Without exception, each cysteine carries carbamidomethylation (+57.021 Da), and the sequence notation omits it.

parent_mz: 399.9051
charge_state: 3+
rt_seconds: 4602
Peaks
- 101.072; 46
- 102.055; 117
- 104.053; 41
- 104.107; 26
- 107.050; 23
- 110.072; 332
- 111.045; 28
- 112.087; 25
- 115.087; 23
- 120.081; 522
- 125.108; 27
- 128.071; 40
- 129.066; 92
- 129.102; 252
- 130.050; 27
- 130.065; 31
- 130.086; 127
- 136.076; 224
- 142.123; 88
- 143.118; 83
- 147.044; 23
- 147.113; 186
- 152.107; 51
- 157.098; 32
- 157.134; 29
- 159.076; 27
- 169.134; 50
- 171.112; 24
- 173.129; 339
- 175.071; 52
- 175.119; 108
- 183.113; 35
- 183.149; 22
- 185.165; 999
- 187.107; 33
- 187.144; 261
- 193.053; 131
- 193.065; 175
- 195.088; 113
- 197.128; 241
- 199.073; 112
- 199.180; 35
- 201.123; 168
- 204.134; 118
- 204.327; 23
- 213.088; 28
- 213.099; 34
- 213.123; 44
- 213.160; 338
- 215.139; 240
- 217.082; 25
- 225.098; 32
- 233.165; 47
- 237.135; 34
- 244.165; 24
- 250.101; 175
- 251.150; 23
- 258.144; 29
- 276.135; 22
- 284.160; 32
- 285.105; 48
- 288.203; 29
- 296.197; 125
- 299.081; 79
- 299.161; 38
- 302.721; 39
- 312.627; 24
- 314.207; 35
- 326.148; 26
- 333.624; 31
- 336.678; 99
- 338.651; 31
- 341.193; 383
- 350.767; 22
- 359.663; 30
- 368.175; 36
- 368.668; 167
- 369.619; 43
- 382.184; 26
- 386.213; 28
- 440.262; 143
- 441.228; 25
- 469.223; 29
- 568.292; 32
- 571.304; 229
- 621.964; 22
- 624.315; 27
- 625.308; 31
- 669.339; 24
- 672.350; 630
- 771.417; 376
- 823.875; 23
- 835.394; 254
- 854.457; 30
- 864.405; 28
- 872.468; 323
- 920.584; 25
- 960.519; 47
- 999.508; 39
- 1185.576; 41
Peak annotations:
* 147.113 = y1
* 204.134 = y2
* 341.193 = y3
* 440.262 = y4
* 571.304 = y5
* 672.350 = y6
* 336.678 = y6^2
* 771.417 = y7
* 386.213 = y7^2
* 872.468 = y8
* 213.160 = b2
* 129.102 = y1-H2O
* 130.086 = y1-NH3
* 187.107 = y2-NH3
* 854.457 = y8-H2O
* 185.165 = a2
* 173.129 = int(TV-CO)
* 183.113 = int(TV-H2O)
* 187.144 = int(LT-CO)
* 195.088 = int(HG)
* 197.128 = int(LT-H2O)
* 201.123 = int(TV)
* 215.139 = int(LT)
* 237.135 = int(VH)
* 296.197 = int(VLT-H2O)
* 314.207 = int(VLT)
* 368.175 = int(MVH)
* 469.223 = int(TMVH)
* 104.053 = immonium M
* 110.072 = immonium H
Ranking: {"IVLTVTMVHGK": "secure, 99%"}
Monoisotopic mass: 1196.6951 Da
Mass error: -1.4 ppm
Cleavages seen: 9 of 10
From protein: Mucin-5B (MUC5B, Q9HC84)
Residues: 5145-5155
Taxon: Homo sapiens
Stretches of unproven order: I1-V2

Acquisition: The sample was obtained from Homo sapiens. Sample details: material: saliva; clinical group: healthy; fraction: 8. Ion dissociation was performed by HCD.